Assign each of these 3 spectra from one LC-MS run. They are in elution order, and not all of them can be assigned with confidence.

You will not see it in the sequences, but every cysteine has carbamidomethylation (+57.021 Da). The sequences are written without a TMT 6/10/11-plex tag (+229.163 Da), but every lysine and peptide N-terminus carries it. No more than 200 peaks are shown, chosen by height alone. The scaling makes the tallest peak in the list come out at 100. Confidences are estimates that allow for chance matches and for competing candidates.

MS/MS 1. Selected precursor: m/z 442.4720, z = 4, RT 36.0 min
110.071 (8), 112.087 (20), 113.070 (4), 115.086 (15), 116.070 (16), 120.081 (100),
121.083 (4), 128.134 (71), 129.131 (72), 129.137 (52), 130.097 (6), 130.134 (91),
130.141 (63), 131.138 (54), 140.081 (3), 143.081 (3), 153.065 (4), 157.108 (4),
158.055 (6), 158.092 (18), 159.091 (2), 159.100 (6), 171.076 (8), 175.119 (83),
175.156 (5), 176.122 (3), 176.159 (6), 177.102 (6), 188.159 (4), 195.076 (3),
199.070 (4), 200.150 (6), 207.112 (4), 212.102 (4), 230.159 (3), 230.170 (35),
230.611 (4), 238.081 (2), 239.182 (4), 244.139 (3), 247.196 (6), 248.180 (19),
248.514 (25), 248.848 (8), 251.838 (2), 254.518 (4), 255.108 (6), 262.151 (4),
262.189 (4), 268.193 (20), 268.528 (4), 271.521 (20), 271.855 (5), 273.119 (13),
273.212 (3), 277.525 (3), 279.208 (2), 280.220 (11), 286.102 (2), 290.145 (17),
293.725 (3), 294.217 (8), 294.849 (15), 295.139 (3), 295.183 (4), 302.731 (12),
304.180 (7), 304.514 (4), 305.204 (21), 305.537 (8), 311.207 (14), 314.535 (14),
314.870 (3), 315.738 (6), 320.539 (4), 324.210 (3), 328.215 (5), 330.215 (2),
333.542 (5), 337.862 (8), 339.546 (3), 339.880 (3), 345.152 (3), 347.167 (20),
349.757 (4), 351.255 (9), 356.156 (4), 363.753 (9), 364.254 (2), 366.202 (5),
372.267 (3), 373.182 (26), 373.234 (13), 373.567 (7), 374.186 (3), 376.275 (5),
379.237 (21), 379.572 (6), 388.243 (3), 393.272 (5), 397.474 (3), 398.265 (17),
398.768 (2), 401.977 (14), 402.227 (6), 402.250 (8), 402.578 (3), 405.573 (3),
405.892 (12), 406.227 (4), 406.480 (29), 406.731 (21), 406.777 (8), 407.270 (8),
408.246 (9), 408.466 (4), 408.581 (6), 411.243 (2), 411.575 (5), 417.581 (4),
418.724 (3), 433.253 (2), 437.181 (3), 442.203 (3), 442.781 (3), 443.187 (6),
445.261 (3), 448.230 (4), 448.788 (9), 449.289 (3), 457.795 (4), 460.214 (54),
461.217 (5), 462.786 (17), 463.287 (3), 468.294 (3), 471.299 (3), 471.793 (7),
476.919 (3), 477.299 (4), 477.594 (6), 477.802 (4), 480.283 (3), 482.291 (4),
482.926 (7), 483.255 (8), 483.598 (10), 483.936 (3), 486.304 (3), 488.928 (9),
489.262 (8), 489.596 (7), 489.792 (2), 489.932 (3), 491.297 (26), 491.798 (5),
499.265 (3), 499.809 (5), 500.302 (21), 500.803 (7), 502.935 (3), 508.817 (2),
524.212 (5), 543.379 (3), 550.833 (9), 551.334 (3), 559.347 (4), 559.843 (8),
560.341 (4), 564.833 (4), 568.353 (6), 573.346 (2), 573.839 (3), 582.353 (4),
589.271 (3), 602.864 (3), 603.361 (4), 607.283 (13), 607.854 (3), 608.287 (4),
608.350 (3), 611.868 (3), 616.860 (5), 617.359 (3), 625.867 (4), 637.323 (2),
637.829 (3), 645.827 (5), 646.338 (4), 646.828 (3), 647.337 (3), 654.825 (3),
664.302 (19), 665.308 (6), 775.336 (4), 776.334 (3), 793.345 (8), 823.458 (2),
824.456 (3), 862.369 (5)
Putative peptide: KRS[+79.9663]EGFSM[+15.9949]DR
Confidence in the match: high
Elemental formula: C65[13C]8H122N19[15N]2O25PS
Explained intensity: 49%
Assigned peaks:
Imm-R-NH3	112.09
Imm-F	120.08
Imm-F+i	121.08
reporter	128.13
reporter	129.13
reporter	129.14
reporter	130.13
reporter	130.14
reporter	131.14
y1-H2O	157.11
y1-NH3	158.09
y1	175.12
y1+i	176.12
whole tag	230.17
b2^3	248.51
b2^3+i	248.85
y2-NH3	273.12
y2	290.15
b1^2	294.22
b3^3	304.18
b3^3+i	304.51
b2-NH3^2	363.75
b2-NH3^2+i	364.25
b5^3	366.20
b2^2	372.27
y3-CH4SO	373.18
y3-CH4SO+i	374.19
b3-H3PO4^2	406.78
y3	437.18
y4-CH4SO	460.21
y4-CH4SO+i	461.22
b4-H3PO4^2	471.30
b5-H3PO4^2	499.81
y4	524.21
b6-H3PO4^2	573.35
y5-CH4SO	607.28
y5-CH4SO+i	608.29
b7-H3PO4^2	616.86
b7-H3PO4^2+i	617.36
y6-CH4SO	664.30
y6-CH4SO+i	665.31
y7-CH4SO	793.35

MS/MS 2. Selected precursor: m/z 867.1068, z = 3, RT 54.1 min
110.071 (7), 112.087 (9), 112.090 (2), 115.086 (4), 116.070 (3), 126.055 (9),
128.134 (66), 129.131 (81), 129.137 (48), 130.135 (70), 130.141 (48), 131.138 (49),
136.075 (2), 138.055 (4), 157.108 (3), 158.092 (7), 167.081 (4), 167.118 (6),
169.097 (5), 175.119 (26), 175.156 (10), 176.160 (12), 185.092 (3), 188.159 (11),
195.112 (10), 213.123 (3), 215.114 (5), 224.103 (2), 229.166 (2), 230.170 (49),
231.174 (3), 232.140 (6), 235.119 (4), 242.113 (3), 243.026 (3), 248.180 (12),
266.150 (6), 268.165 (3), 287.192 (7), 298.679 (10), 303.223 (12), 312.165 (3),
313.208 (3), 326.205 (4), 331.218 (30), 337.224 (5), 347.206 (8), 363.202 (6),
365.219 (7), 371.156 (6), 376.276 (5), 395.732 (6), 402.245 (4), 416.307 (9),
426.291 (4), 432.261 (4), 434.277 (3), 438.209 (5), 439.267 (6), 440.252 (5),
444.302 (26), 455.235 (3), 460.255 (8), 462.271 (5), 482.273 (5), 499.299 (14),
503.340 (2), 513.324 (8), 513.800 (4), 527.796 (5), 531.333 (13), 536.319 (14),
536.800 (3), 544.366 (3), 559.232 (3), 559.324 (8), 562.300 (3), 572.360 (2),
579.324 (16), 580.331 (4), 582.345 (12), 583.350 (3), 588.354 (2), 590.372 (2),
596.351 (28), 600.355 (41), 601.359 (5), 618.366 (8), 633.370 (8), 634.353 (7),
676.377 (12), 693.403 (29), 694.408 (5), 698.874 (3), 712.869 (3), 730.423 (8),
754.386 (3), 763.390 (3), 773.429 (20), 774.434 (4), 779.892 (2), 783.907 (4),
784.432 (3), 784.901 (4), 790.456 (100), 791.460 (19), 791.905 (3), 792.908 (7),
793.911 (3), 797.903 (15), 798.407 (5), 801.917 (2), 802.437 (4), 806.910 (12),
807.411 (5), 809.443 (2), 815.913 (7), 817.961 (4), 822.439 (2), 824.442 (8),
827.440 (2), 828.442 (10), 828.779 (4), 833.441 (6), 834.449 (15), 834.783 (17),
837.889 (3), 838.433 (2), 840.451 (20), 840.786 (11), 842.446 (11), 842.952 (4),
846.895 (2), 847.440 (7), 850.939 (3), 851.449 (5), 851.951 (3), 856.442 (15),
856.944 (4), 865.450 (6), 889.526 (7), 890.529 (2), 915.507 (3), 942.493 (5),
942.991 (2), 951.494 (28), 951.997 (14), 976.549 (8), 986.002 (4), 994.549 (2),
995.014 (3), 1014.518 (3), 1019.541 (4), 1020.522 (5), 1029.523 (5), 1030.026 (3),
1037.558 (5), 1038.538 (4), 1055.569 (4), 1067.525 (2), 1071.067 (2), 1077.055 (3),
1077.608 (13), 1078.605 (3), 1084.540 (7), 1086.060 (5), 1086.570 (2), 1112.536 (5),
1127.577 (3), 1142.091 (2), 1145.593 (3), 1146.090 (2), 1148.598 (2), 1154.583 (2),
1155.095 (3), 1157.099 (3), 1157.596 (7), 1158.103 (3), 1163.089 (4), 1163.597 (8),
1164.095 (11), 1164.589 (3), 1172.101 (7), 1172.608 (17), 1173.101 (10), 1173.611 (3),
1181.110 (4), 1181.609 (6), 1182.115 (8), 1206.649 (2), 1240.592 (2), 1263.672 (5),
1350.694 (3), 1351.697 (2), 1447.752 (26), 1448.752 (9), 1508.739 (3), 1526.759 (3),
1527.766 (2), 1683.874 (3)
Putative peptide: TLSS[+79.9663]PSNRPSGETSVPPPPAVGR
Confidence in the match: medium
Other possibilities: TLSSPS[+79.9663]NRPSGETSVPPPPAVGR - very low
The site of the modification is ambiguous.
Assigned peaks for the leading candidate:
Imm-R-NH3	112.09
reporter	128.13
reporter	129.13
reporter	129.14
reporter	130.14
reporter	130.14
reporter	131.14
y1-H2O	157.11
y1-NH3	158.09
int(PS-H2O)	167.08
int(PP-CO)	167.12
int(PA)	169.10
y1	175.12
int(PS)	185.09
int(PP)	195.11
y2-NH3	215.11
int(PSG-H2O)	224.10
whole tag	230.17
whole tag+i	231.17
y2	232.14
int(PSG)	242.11
int(PPA)	266.15
int(PAV)	268.17
y6^2	298.68
a1	303.22
b1	331.22
y7^2	347.21
int(PPPA)	363.20
int(PPAV)	365.22
int(PSGE)	371.16
y8^2	395.73
y4	402.25
a2	416.31
b2-H2O	426.29
b2	444.30
int(PSNR)	455.24
int(PPPPA)	460.26
int(PPPAV)	462.27
y5-NH3	482.27
y5	499.30
a3	503.34
b3-H2O	513.32
b8-H3PO4^2	527.80
b3	531.33
int(PSGETS)	559.23
int(PPPPAV)	559.32
y6-NH3	579.32
y6-NH3+i	580.33
y6	596.35
b4-H3PO4	600.36
b4-H3PO4+i	601.36
y7-NH3	676.38
y7	693.40
y7+i	694.41
b12-H3PO4^2	712.87
b13-H3PO4^2	763.39
y8-NH3	773.43
y8-NH3+i	774.43
y8	790.46
y8+i	791.46
y16^2	802.44
b14-H3PO4^2	806.91
b14-H3PO4^2+i	807.41
precursor-H3PO4^3	834.45
precursor-H3PO4^3+i	834.78
b14-H2O^2	846.90
y17-NH3^2	850.94
b15-H3PO4^2	856.44
b15-H3PO4^2+i	856.94
y9	889.53
y9+i	890.53
y19-H2O^2	942.49
y19-H2O^2+i	942.99
y19^2	951.49
y19^2+i	952.00
y10	976.55
y20-H3PO4^2	986.00
y21-H3PO4^2	1029.52
y21-H3PO4^2+i	1030.03
y11	1077.61
y11+i	1078.61
b20-H3PO4^2	1086.06
b20-H3PO4^2+i	1086.57
y12	1206.65
y13	1263.67
y14	1350.69
y14+i	1351.70
y15	1447.75
y15+i	1448.75

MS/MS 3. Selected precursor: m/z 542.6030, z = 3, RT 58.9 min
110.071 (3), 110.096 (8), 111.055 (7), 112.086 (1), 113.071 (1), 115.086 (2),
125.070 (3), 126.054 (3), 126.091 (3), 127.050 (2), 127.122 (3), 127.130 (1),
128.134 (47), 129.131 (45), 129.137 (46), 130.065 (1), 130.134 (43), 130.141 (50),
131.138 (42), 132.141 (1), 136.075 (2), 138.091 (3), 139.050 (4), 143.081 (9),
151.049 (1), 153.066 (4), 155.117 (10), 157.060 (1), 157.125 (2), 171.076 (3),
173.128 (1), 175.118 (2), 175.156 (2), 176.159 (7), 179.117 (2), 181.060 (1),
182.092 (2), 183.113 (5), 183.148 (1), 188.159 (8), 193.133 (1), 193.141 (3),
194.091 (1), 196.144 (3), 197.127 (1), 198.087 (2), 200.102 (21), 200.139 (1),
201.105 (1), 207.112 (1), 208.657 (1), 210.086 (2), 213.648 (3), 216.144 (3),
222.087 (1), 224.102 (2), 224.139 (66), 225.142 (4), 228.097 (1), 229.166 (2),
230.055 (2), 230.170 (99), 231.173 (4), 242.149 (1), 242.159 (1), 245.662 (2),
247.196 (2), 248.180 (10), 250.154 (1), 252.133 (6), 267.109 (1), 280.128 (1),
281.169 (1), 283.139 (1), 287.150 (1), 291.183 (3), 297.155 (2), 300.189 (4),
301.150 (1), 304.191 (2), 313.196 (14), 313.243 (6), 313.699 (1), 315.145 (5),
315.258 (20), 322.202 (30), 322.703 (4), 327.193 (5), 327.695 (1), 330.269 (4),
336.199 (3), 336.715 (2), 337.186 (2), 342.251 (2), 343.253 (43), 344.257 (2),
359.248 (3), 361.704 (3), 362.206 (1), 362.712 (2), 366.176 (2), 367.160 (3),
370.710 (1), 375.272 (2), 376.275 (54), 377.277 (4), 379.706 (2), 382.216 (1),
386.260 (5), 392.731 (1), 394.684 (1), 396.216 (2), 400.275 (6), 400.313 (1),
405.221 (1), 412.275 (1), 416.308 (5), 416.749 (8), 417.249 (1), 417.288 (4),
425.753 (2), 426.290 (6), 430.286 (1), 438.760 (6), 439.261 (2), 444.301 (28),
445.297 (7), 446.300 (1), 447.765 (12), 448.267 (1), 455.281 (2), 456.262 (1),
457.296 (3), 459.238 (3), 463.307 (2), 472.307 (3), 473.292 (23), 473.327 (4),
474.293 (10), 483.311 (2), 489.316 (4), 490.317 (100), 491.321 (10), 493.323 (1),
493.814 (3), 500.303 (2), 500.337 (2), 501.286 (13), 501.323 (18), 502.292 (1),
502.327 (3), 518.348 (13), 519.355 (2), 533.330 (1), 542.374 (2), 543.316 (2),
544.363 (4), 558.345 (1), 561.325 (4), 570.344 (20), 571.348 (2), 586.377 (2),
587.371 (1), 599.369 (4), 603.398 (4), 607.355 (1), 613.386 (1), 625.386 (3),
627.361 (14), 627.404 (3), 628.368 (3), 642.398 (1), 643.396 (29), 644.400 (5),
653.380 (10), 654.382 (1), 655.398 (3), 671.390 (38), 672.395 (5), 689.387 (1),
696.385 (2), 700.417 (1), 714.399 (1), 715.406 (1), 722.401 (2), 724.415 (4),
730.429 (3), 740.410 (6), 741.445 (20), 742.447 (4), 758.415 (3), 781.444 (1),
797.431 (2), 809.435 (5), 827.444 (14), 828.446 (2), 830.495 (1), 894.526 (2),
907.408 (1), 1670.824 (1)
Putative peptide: LTGS[+79.9663]TSS[+79.9663]LNK
Confidence in the match: medium
Other possibilities: LTGST[+79.9663]SS[+79.9663]LNK - very low
The site of the modification is ambiguous.
Assigned peaks for the leading candidate:
reporter	127.12
reporter	127.13
reporter	128.13
reporter	129.13
reporter	129.14
reporter	130.13
reporter	130.14
reporter	131.14
reporter+i	132.14
whole tag	230.17
whole tag+i	231.17
y2^2	245.66
a1	315.26
y4-H3PO4^2	336.72
b1	343.25
b1+i	344.26
y1-NH3	359.25
y1	376.28
y1+i	377.28
a2	416.31
b2-H2O	426.29
b2	444.30
y2-H2O	472.31
y2-NH3	473.29
a3	473.33
y2-NH3+i	474.29
b3-H2O	483.31
y2	490.32
y2+i	491.32
b3	501.32
b3+i	502.33
b4-H3PO4	570.34
b4-H3PO4+i	571.35
y3-NH3	586.38
y3	603.40
b5-H3PO4	671.39
b5-H3PO4+i	672.40

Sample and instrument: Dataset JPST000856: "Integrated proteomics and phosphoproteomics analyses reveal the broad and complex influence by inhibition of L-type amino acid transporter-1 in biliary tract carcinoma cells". Taxonomy: Homo sapiens. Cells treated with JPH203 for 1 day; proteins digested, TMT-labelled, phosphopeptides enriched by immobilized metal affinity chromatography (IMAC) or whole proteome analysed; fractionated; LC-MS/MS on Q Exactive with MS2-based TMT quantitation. Sample conditions: strain: KKU-213; material: biliary tract cancer cells; extract: IMAC phosphopeptide enrichment. The proteins were cleaved with trypsin. Acquisition was done on Q Exactive.